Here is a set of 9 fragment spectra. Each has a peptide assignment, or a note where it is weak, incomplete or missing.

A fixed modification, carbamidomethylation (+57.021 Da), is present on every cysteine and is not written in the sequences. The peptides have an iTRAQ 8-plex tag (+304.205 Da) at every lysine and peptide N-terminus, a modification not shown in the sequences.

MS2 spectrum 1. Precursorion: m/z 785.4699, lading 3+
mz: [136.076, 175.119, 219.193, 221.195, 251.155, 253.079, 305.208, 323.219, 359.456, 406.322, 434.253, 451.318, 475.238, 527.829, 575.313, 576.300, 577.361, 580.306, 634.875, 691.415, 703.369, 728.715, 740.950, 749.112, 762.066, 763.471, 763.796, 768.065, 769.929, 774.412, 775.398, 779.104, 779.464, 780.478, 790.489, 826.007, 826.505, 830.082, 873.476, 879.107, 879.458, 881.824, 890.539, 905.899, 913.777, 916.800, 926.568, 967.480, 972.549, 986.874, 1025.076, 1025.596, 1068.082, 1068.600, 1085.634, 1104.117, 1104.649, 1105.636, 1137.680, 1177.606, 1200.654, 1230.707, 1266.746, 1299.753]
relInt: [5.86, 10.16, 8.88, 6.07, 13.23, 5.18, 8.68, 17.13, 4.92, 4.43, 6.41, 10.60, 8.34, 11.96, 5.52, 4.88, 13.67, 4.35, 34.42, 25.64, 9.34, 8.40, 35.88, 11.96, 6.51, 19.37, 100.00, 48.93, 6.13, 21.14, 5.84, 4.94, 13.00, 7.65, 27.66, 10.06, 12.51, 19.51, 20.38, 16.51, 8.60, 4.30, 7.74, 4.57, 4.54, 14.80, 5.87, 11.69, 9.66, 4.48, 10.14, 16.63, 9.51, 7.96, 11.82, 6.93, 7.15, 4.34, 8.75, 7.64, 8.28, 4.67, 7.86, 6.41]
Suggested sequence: KM(ox)GLVDLVVAQASLER at M+1 [0.99]
Ions assigned: y1 = 175.12, b4 2+ = 527.83, y5 = 575.31, b5 2+ = 577.36, b6 2+ = 634.88, b7 2+ = 691.42, y6 = 703.37, b8 2+ = 740.95, prec-CH4SO 3+ = 763.80, y7 = 774.41, prec-NH3 3+ = 779.46, b9 2+ = 790.49, b10 2+ = 826.01, b10 2+ M+1 = 826.51, y8 = 873.48, y9 = 972.55, b14 2+ = 1025.60, y10-NH3 = 1068.60, y10 = 1085.63, y11 = 1200.65

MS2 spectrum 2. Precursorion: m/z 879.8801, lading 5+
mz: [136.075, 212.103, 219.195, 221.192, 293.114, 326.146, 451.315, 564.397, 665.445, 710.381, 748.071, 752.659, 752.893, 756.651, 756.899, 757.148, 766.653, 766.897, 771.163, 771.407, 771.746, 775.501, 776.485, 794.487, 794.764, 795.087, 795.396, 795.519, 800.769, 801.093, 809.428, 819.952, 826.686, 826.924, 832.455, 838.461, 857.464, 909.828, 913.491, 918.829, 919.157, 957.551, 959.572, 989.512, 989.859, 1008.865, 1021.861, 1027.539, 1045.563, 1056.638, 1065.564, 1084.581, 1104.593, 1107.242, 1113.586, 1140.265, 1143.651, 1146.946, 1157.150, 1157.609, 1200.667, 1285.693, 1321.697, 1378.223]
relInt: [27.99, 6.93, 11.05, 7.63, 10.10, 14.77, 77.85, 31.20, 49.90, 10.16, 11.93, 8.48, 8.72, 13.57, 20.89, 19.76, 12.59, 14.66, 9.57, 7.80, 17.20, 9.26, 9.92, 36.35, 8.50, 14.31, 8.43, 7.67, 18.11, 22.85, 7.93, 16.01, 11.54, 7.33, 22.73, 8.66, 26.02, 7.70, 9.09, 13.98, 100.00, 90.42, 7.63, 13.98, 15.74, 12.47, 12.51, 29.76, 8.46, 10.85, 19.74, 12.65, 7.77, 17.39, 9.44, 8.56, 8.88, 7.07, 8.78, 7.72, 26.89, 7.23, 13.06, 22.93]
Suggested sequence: VFFQDAFDKHGEVLASIGANPNGGLGSVYETIK at M+2 [0.80]; VFFQDAFDKHGEVLASIGANPN(deam)GGLGSVYETIK at M+1 [0.10]; VFFQ(deam)DAFDKHGEVLASIGANPNGGLGSVYETIK at M+1 [0.05]
A deamidated peptide is hard to tell from a heavier isotope of the unmodified one.
Ions assigned under the best match: immonium Y = 136.08, int(NP) = 212.10, int(YE) = 293.11, int(NPN) = 326.15, y1 = 451.32, y2 = 564.40, y3 = 665.45, b13 3+ = 710.38, b14 3+ = 748.07, b15 3+ = 771.75, y4-H2O = 776.49, y4 = 794.49, b16 3+ = 800.77, y13 2+ = 819.95, int(FDKH) = 832.46, b17 3+ = 838.46, b18 3+ = 857.46, b10-H2O 2+ = 913.49, b20 3+ = 919.16, y5 = 957.55, b22 3+ = 989.51, b24 3+ = 1027.54, y6 = 1056.64, y7 = 1143.65, b15 2+ = 1157.15, y8 = 1200.67, b18 2+ = 1285.69, b20 2+ = 1378.22

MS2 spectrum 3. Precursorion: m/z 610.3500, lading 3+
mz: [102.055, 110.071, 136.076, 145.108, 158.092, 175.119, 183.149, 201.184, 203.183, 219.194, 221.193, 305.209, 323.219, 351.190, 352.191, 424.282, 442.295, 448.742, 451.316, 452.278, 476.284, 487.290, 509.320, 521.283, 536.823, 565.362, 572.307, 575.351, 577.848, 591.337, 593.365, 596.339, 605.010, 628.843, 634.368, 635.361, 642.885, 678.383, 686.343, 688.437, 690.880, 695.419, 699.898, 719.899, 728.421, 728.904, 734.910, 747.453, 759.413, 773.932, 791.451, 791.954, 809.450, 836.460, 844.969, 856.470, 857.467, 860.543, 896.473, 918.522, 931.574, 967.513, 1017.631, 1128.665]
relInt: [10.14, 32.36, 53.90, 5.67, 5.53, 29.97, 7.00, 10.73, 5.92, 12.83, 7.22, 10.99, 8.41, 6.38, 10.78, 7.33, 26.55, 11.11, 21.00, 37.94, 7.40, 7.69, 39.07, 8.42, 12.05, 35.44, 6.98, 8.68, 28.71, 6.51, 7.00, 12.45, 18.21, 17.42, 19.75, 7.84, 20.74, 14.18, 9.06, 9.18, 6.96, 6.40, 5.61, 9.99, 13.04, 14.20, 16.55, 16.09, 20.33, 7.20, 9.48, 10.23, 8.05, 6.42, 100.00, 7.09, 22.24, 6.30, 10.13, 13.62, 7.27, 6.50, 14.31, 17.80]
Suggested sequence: SELLLAHGWIVER at M+2 [0.99]
Ions assigned: immonium E = 102.06, immonium H = 110.07, y1-NH3 = 158.09, y1 = 175.12, y7 2+ = 448.74, b2 = 521.28, b3 = 634.37, b4 = 747.45, y6 = 759.41, b5 = 860.54, y7 = 896.47, b6 = 931.57, y8 = 967.51

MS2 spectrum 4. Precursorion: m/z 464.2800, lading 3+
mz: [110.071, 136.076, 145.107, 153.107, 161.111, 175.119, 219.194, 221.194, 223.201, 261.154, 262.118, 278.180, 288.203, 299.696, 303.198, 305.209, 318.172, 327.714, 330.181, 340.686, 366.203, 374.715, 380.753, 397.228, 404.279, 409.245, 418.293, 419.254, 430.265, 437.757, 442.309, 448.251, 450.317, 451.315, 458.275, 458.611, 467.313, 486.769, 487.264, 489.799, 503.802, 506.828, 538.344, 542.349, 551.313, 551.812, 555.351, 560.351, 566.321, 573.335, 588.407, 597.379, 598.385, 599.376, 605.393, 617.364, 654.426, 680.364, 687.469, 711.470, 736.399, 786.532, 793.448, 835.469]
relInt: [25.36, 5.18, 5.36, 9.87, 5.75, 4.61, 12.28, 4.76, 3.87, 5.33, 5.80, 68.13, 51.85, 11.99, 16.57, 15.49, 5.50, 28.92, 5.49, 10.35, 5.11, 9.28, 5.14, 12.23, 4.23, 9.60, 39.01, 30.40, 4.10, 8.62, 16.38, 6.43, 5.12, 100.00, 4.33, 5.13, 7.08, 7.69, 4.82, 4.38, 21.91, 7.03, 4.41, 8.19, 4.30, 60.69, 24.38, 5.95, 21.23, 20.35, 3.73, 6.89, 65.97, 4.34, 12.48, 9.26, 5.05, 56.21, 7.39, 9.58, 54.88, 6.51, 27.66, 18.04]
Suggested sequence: LHVYGLDLR at M+1 [0.99]
Ions assigned: immonium H = 110.07, immonium Y = 136.08, y1 = 175.12, b2 2+ = 278.18, y2 = 288.20, b3 2+ = 327.71, b4 2+ = 409.25, b1 = 418.29, b5 2+ = 437.76, prec-NH3 3+ = 458.28, prec-NH3 3+ M+1 = 458.61, y8 2+ = 486.77, b7 2+ = 551.81, b2 = 555.35, y5 = 573.34, b3 = 654.43, y6 = 736.40, y7 = 835.47

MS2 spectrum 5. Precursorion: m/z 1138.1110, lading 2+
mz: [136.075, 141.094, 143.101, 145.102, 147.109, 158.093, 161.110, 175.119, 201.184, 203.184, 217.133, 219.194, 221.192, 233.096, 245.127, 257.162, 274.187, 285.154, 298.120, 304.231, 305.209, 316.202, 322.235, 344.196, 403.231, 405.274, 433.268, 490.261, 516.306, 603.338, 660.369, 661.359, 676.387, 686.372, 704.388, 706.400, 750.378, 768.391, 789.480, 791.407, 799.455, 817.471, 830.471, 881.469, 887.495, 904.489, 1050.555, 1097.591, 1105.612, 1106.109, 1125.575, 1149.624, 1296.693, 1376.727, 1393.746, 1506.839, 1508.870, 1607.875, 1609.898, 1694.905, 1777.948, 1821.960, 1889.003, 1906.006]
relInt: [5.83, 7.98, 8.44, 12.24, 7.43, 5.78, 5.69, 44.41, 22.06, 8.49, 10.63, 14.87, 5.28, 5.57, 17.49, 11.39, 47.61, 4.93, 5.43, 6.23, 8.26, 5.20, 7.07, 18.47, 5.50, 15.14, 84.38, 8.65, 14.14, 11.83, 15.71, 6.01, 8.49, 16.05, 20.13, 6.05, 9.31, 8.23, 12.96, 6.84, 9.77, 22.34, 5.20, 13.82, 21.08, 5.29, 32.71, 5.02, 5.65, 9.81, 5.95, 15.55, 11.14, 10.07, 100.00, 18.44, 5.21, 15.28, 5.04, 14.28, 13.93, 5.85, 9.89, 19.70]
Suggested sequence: QM(ox)STLPFVYGGLGISEVR at M+1 [0.99]
Ions assigned: immonium Y = 136.08, y1-NH3 = 158.09, y1 = 175.12, int(PF-CO) = 217.13, int(PF) = 245.13, y2-NH3 = 257.16, y2 = 274.19, int(GGLG) = 285.15, int(PFV) = 344.20, y3 = 403.23, a1 = 405.27, b1 = 433.27, y4 = 490.26, b2-CH4SO = 516.31, y5 = 603.34, y6 = 660.37, b4-CH4SO = 704.39, b4-H2O = 750.38, b4 = 768.39, b5-CH4SO = 817.47, y8 = 830.47, b5 = 881.47, y9 = 887.50, y10 = 1050.56, prec-CH4SO 2+ = 1105.61, prec-CH4SO 2+ M+1 = 1106.11, y11 = 1149.62, y12 = 1296.69, y13-NH3 = 1376.73, y13 = 1393.75, y14 = 1506.84, y15 = 1607.88, y16 = 1694.91, y17-CH4SO = 1777.95

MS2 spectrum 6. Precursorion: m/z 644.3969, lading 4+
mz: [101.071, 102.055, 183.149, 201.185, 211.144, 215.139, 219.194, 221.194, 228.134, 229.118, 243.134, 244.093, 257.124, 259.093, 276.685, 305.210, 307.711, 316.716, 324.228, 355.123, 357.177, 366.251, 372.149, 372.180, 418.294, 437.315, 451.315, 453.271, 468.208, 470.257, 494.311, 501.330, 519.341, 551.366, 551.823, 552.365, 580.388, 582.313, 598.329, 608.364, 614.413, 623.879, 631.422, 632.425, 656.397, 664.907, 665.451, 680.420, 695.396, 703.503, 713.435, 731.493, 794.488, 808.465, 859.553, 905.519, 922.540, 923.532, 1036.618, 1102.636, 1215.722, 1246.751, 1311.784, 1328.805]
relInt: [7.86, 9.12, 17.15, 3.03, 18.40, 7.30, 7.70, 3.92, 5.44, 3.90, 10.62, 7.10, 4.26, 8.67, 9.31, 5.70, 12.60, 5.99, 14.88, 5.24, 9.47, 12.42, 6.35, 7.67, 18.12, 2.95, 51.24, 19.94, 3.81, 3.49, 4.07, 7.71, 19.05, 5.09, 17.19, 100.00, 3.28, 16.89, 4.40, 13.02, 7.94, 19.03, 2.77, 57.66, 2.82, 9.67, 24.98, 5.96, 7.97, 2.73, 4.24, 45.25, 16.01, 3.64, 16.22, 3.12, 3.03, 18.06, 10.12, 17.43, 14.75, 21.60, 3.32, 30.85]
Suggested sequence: ITLVQQDLLPILEQ(deam)ITK [0.99]
Ions assigned: immonium Q = 101.07, immonium E = 102.06, int(LP-CO) = 183.15, int(LP) = 211.14, int(TL) = 215.14, int(VQ) = 228.13, int(DL) = 229.12, int(LE) = 243.13, int(QD) = 244.09, int(QQ) = 257.12, int(EQ(deam)) = 259.09, y2 2+ = 276.69, intact tag = 305.21, int(LLP) = 324.23, int(QDL) = 357.18, int(QQD) = 372.15, b1 = 418.29, y1 = 451.32, int(PILE) = 453.27, int(QDLL) = 470.26, b2-H2O = 501.33, b2 = 519.34, y2 = 552.37, int(PILEQ(deam)) = 582.31, b3-H2O = 614.41, y8 2+ = 623.88, b3 = 632.43, y3 = 665.45, y9 2+ = 680.42, int(PILEQ(deam)I) = 695.40, a4 = 703.50, b4 = 731.49, y4 = 794.49, b5 = 859.55, y5-H2O = 905.52, y13 2+ = 922.54, y5 = 923.53, y6 = 1036.62, b7 = 1102.64, b8 = 1215.72, y8 = 1246.75, b9-NH3 = 1311.78, b9 = 1328.81

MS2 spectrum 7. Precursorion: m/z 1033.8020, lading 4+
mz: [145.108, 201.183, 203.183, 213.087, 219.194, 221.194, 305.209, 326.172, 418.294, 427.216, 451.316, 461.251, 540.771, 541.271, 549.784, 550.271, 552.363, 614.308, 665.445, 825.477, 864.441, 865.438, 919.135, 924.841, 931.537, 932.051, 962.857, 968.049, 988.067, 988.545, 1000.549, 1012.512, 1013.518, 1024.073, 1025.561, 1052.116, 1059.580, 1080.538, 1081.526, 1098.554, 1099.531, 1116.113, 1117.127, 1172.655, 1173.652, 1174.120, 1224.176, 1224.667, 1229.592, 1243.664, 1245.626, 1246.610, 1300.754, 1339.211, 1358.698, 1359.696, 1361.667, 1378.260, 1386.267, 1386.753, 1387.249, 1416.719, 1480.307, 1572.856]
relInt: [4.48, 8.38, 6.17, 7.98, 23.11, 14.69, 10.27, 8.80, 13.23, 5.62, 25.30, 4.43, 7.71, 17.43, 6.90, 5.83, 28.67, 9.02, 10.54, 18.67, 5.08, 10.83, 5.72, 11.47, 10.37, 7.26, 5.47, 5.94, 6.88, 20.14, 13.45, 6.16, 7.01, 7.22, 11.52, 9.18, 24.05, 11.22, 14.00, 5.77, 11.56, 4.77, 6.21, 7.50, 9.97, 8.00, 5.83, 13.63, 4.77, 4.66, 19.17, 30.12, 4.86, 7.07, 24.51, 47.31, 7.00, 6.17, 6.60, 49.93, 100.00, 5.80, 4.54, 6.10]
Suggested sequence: LTQ(deam)GCFSFLPDLTDQQIEKQIAYCITK at M+1 [0.70]; LTQGCFSFLPDLTDQQIEKQIAYCITK at M+2 [0.20]
A deamidated peptide is hard to tell from a heavier isotope of the unmodified one.
Ions assigned under the best match: int(PD) = 213.09, int(LPD) = 326.17, b1 = 418.29, int(PDLT) = 427.22, y1 = 451.32, y2 = 552.36, y3 = 665.45, y4 = 825.48, b5 = 865.44, y18 3+ = 924.84, y10 2+ = 931.54, y11 2+ = 988.07, y5 = 988.55, b6 = 1012.51, b6 M+1 = 1013.52, y12 2+ = 1052.12, y6 = 1059.58, b7-H2O = 1081.53, b7 = 1099.53, y7 = 1172.66, y14 2+ = 1173.65, y15 2+ = 1224.18, y15 2+ M+1 = 1224.67, b8-NH3 = 1229.59, b8 = 1246.61, b9 = 1359.70, y18-NH3 2+ = 1378.26, y18 2+ = 1386.75, y18 2+ M+1 = 1387.25

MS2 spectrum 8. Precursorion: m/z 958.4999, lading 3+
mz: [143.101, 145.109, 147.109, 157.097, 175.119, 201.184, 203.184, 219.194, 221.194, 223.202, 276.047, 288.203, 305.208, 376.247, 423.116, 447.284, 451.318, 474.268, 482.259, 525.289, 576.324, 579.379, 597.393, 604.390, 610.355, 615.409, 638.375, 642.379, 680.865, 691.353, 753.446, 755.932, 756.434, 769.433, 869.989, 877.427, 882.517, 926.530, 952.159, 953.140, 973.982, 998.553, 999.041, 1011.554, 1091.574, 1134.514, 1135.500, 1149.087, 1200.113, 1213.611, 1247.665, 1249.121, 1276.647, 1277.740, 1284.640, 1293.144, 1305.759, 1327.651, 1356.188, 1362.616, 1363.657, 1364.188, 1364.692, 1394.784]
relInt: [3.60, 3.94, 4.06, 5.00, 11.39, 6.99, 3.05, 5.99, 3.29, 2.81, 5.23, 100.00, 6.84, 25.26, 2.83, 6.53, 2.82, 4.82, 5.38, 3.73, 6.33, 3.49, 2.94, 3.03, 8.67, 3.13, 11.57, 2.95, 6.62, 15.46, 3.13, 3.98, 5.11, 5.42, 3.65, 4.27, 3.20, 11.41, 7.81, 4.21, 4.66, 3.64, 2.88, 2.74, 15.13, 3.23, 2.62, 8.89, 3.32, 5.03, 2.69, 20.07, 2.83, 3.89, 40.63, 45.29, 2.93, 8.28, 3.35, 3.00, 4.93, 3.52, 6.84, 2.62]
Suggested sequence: AAEDGEQEVEVEISRPLIEADLR at M+1 [0.99]
Ions assigned: y1 = 175.12, y2 = 288.20, b1 = 376.25, b2 = 447.28, y4 = 474.27, b3 = 576.32, b4 = 691.35, y13 2+ = 755.93, y13 2+ M+1 = 756.43, y15 2+ = 869.99, b6 = 877.43, y8 = 926.53, prec-H2O 3+ = 952.16, b15 2+ = 973.98, y17 2+ = 998.55, y19 2+ = 1091.57, b8 = 1134.51, y20 2+ = 1149.09, b19 2+ = 1200.11, y21 2+ = 1213.61, y22 2+ = 1249.12, b21-NH3 2+ = 1284.64, b21 2+ = 1293.14, b10 = 1362.62, y12-NH3 = 1394.78

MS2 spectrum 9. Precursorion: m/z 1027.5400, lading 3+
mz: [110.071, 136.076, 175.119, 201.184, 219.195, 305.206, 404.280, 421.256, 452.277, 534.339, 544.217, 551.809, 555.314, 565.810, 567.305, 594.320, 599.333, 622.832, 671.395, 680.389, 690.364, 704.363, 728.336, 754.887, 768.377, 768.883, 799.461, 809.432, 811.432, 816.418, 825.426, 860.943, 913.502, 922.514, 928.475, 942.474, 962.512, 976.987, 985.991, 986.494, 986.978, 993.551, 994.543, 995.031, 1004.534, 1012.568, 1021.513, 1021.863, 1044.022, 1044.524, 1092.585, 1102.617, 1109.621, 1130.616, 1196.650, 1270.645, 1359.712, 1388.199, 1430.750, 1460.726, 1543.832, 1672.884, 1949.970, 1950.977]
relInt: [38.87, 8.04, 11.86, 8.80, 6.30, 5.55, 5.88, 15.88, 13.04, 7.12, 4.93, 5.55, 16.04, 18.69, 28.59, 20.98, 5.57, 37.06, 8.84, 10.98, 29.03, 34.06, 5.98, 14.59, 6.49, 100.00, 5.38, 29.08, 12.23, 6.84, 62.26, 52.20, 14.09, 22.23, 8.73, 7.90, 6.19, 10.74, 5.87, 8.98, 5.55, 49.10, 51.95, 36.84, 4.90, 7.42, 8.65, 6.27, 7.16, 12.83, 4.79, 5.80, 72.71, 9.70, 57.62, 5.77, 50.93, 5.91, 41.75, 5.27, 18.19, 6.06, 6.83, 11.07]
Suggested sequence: FDIELAHGGYELAYSPVNQHIFVR at M+1 [0.99]
Ions assigned: immonium H = 110.07, immonium Y = 136.08, y1 = 175.12, y3 = 421.26, b1 = 452.28, y4 = 534.34, y9 2+ = 555.31, b7 2+ = 565.81, b2 = 567.31, b8 2+ = 594.32, b9 2+ = 622.83, y5 = 671.40, b3 = 680.39, b10 2+ = 704.36, b11 2+ = 768.88, y6 = 799.46, b4 = 809.43, b12-H2O 2+ = 816.42, b12 2+ = 825.43, b13 2+ = 860.94, y7 = 913.50, b5 = 922.51, b14 2+ = 942.47, b15-H2O 2+ = 976.99, b15 2+ = 985.99, b15 2+ M+1 = 986.49, b6 = 993.55, y8 = 1012.57, prec-NH3 3+ = 1021.51, y18 2+ = 1044.02, y18 2+ M+1 = 1044.52, y9-NH3 = 1092.59, a7 = 1102.62, y9 = 1109.62, b7 = 1130.62, y10 = 1196.65, y11 = 1359.71, y12 = 1430.75, y13 = 1543.83, y14 = 1672.88, y17 = 1949.97, y17 M+1 = 1950.98

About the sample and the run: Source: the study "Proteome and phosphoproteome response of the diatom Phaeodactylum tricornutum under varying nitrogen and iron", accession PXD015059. The biological material was derived from Phaeodactylum tricornutum. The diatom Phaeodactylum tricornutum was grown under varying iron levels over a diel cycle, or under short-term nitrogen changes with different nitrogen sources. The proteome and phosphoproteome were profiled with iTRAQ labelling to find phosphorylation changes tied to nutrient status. Proteolysis was carried out with trypsin. Mass spectrometer used: LTQ Orbitrap Velos.